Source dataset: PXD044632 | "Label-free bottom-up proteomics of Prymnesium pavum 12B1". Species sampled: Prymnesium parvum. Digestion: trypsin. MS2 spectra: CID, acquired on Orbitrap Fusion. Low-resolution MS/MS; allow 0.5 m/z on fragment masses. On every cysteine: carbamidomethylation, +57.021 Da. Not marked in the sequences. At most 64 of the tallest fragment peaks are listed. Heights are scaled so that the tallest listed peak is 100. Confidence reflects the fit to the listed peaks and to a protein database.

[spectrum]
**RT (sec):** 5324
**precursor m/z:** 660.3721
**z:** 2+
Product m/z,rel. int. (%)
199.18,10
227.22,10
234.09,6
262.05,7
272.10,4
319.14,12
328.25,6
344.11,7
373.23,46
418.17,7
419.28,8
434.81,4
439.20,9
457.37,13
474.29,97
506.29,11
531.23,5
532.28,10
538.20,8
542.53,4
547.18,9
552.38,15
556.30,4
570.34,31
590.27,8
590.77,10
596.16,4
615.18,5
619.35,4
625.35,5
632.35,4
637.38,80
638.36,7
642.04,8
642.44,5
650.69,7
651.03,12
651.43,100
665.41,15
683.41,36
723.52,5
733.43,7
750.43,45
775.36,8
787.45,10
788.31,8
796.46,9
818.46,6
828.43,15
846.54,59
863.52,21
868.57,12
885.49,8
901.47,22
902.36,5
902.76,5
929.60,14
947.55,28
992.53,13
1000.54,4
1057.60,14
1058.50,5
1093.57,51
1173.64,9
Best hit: LLTELIYTPEK (confidence 0.99)
PTMs: none
Elemental formula: C62H102N12O19
Calculated mass: 1318.7384 Da
Mass error: -6.6 ppm
Protein's organism: Prymnesium parvum
Measured neutral mass: 1318.730 Da
Residues the ladder does not order: P9-E10
Annotation:
y3	373.23
y4	474.29
y5	637.38
y5²⁺	319.14
y6	750.43
y7	863.52
y8	992.53
y9	1093.57
b2	227.22
b3	328.25
b4	457.37
b5	570.34
b6	683.41
b7	846.54
b8	947.55
b10	1173.64
y5-H2O	619.35
y6-NH3	733.43
b4-H2O	439.20
b5-H2O	552.38
b6-H2O	665.41
b7-H2O	828.43
b8-H2O	929.60
a2	199.18
a7	818.46
p-H2O²⁺	651.43
y5 M+1	638.36